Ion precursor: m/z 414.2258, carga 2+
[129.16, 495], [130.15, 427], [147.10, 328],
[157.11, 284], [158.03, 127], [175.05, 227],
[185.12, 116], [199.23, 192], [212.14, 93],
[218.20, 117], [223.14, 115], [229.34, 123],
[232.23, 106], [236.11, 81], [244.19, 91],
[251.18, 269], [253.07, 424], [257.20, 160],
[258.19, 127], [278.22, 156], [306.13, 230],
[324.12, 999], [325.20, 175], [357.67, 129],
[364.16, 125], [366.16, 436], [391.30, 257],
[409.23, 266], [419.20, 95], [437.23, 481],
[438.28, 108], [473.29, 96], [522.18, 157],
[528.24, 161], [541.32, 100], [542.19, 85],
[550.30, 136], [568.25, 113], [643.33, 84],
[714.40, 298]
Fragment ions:
147.10  y1 +K
278.22  y2 +M
391.30  y3 +L
528.24  y4 +H
643.33  y5 +D
714.40  y6 +A
357.67  y6^2+
185.12  b2 +LA
437.23  b4 +DH
550.30  b5 +L
129.16  y1-H2O
419.20  b4-H2O
157.11  a2
409.23  a4
438.28  b4 M+1
Top candidate: LADHLMK - 0.99
Modified residues: none | Error: -0.1 ppm | Bonds covered: 6 of 6 | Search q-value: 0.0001

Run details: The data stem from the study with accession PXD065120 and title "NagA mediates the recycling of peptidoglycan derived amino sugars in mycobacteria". The sample was taken from Mycolicibacterium smegmatis. Sample conditions: material: whole cells; medium: Middlebrook 7H9; time: mid-exponential phase (OD600 0.8); genotype: nagA deletion mutant. Proteins were proteolysed with trypsin. Data acquired on Orbitrap Fusion. Expect fragment mass errors of up to 0.5 m/z.